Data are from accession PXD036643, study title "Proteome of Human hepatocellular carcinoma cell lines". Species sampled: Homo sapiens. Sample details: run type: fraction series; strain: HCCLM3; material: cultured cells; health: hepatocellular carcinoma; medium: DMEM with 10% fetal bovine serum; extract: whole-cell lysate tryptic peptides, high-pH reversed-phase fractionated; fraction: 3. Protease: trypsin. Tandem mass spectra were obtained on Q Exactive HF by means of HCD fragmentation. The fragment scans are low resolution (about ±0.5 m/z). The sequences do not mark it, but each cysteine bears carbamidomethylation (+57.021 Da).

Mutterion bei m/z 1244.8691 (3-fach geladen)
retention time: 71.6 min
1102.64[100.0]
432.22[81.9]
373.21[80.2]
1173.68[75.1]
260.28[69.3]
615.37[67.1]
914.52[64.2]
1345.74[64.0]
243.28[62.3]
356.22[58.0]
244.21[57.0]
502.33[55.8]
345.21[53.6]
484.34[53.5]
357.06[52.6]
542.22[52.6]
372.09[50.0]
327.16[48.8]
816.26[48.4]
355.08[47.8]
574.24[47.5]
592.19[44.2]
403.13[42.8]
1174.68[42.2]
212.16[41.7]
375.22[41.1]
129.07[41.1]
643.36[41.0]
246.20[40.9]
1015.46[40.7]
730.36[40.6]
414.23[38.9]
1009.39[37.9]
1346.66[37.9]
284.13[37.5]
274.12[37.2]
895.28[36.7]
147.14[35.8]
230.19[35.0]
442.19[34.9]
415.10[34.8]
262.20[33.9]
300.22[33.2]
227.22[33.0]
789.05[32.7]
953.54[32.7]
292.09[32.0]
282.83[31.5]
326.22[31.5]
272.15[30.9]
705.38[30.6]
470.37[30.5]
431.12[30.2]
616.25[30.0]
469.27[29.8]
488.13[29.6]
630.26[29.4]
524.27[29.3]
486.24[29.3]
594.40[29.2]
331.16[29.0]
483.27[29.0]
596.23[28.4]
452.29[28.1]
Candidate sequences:
  SDQTCLEPSCSCSSENQECQTAASTGEILEILK (high)
Mods: only the fixed ones
Molecular formula: C147H242N42O63S4
Monoisotopic mass: 3731.5907 Da
Matched intensity: 37%
Bond coverage: 14 of 32
Source protein: UPF0489 protein C5orf22 (C5orf22, Q49AR2)
Organism: Homo sapiens
Neutral mass: 3731.585 Da
Fragment annotation:
m/z 129.07: y1-H2O+
m/z 147.14: y1+
m/z 260.28: y2+
m/z 331.16: b3+
m/z 373.21: y3+
m/z 432.22: b4+
m/z 502.33: y4+
m/z 574.24: b5-H2O+
m/z 592.19: b5+
m/z 615.37: y5+
m/z 616.25: y5+ M+1
m/z 705.38: b6+
m/z 914.52: y8+
m/z 1015.46: y9+
m/z 1102.64: y10+
m/z 1173.68: y11+
m/z 1174.68: y11+ M+1
m/z 1345.74: y13+
m/z 1346.66: y13+ M+1